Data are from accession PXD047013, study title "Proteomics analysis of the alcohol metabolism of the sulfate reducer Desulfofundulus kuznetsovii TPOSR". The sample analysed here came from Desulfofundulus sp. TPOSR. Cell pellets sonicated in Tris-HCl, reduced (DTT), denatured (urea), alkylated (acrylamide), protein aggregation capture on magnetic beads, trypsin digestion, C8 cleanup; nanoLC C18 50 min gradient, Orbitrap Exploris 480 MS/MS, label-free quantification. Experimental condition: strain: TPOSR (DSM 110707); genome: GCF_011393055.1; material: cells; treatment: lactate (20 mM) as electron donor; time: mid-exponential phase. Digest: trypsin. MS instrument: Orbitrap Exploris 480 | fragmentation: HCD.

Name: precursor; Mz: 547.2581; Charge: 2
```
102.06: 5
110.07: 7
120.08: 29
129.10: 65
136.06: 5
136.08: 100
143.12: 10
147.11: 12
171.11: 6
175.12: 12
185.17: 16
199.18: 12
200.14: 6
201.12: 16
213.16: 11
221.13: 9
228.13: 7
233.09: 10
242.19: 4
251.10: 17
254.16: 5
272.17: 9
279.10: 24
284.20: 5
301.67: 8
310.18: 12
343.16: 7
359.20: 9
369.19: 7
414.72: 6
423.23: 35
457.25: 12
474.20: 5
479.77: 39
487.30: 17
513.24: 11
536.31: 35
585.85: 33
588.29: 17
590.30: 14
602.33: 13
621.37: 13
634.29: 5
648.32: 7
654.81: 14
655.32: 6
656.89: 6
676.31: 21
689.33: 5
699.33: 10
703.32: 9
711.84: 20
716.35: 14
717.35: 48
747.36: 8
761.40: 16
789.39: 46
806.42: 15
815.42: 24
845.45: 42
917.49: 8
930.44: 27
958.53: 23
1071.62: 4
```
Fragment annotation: 147.11 is y1; 310.18 is y2; 457.25 is y3; 588.29 is y4; 716.35 is y5; 815.42 is y6; 930.44 is y7; 279.10 is b2; 129.10 is y1-H2O; 699.33 is y5-NH3; 251.10 is a2; 343.16 is int. DVQ; 474.20 is int. DVQM; 120.08 is imm. F; 136.08 is imm. Y
Peptide call: YDVQMFYK
P(correct): 99%
Monoisotopic mass: 1092.4950 Da; Matched intensity: 35%
Apparently also in the isolation window: RPDGSYIKFDENAAVIIKDDKSPR, 5+, precursor 547.69. Ions: 175.12 is y1; 254.16 is b2; 272.17 is y2; 359.20 is y3; 369.19 is b3; 487.30 is y4; 513.24 is b5; 602.33 is y5; 676.31 is b6; 717.35 is y6; 789.39 is b7; 845.45 is y7; 917.49 is b8; 958.53 is y8; 1071.62 is y9